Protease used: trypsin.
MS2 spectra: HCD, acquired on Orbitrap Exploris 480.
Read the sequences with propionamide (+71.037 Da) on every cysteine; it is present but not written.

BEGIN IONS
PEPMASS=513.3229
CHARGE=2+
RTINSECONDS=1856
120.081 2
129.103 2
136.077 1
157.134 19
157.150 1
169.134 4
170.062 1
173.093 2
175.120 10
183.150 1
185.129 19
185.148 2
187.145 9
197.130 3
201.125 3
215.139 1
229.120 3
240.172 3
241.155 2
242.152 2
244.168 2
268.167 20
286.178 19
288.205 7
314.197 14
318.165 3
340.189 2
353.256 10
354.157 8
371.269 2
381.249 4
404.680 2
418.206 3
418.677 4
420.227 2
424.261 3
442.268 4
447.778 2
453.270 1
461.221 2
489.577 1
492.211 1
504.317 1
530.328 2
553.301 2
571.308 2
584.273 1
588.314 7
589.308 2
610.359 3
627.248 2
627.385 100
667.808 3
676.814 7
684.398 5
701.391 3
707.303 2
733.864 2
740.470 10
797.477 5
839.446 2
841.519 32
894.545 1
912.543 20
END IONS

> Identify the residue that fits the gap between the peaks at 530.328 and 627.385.
The residue mass of proline (P) is 97.053, which matches the gap of 97.057.

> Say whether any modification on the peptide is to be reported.
No, nothing to report.

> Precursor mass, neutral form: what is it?
By the relation M = (m/z − 1.00728) × 2, M is 1024.631 Da.

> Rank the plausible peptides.
IATIPLELR
How sure: very strong, 99%
Other possibilities: none

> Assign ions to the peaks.
627.385 y5, 841.519 y7, 268.167 b3-H2O, 185.129 b2, 157.134 a2, 286.178 b3, 314.197 y5^2, 175.120 y1, 740.470 y6, 187.145 int. TI-CO, 288.205 y2, 381.249 b4-H2O, 610.359 y5-NH3, 197.130 int. TI-H2O, 530.328 y4, 447.778 y8-H2O^2, 173.093 int. AT, 340.189 int. PLE, 215.139 int. TI, 453.270 int. IPLE, 504.317 prec-H2O^2, 894.545 y8-H2O

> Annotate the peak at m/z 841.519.
What appears at m/z 841.519 is y7, namely the last 7 residues (TIPLELR), charge 1+.

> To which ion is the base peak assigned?
The peak at m/z 627.385 is the ion y5, which here means the last 5 residues (PLELR), charge 1+.